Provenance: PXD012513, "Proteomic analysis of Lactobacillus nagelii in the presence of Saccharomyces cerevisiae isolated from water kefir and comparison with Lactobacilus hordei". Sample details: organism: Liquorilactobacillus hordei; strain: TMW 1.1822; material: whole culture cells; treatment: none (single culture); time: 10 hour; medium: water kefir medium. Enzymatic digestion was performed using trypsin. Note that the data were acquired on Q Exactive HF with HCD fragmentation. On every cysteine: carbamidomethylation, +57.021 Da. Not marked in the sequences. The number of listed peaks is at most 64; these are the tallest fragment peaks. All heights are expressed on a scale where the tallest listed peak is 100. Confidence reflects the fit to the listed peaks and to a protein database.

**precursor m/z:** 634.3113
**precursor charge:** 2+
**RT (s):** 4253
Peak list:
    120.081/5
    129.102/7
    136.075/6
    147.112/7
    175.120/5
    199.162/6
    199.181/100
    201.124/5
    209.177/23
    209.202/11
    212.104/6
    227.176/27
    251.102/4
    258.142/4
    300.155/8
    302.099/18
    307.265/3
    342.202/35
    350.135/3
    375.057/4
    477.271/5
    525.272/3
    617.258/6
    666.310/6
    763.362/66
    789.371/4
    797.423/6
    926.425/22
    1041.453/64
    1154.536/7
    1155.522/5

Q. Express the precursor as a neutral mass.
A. The neutral mass is 1266.608 Da, from (m/z − 1.00728) × 2.

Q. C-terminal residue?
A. Lysine (K)

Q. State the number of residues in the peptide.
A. Its length is 10 residues.

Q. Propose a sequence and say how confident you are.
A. IIDYPNFEEK
Confidence: almost certain
Competing matches: n/a

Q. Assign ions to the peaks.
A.
- imm. F, 120.081
- y1-H2O, 129.102
- imm. Y, 136.075
- y1, 147.112
- a2, 199.181
- internal PN, 212.104
- b2, 227.176
- y2-H2O, 258.142
- b3, 342.202
- internal PNFEE, 617.258
- y5, 666.310
- y6, 763.362
- y7, 926.425
- y8, 1041.453
- y9, 1154.536

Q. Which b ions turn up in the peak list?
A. b2 and b3.